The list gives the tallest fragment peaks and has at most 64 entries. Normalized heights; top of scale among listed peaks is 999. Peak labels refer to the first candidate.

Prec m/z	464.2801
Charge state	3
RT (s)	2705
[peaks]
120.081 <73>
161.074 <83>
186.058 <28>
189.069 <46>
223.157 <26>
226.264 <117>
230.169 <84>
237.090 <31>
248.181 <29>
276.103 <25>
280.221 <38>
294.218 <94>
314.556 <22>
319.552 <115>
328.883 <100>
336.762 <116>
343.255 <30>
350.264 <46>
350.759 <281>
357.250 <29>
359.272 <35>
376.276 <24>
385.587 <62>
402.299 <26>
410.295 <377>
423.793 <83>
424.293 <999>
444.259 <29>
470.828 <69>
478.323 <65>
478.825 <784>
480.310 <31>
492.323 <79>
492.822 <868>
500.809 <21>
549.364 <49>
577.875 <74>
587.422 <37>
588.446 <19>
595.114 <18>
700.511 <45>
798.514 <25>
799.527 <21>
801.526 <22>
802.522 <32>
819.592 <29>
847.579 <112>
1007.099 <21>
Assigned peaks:
237.090,y2
587.422,b1
294.218,b1 2+
700.511,b2
350.759,b2 2+
847.579,b3
424.293,b3 2+
492.822,b4 2+
549.364,b5 2+
577.875,b6 2+
276.103,y3-H2O
161.074,int(GM-CO)
189.069,int(GM)
120.081,imm. F
230.169,intact tag
Candidate sequences: {"(tmt)-K(tmt)LFHLGMS": "confident"}
Modified residues: a TMT 6/10/11-plex tag on the N-terminus and a TMT 6/10/11-plex tag on K1
Calculated monoisotopic mass: 1389.8208 Da
Precursor mass error: -1.7 ppm
Intensity explained: 53%
Bond coverage: 6 of 7
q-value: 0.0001
Species: Homo sapiens
Neutral mass: 1389.818 Da

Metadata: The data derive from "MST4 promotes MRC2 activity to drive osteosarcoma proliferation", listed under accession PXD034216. Organism: Homo sapiens. Experimental condition: strain: SaOS-2; material: osteosarcoma cells; tmt mix: MST4 overexpression and empty vector control, three replicates each. Proteins were cut into peptides with trypsin. Instrument: Orbitrap Fusion; fragmentation: HCD.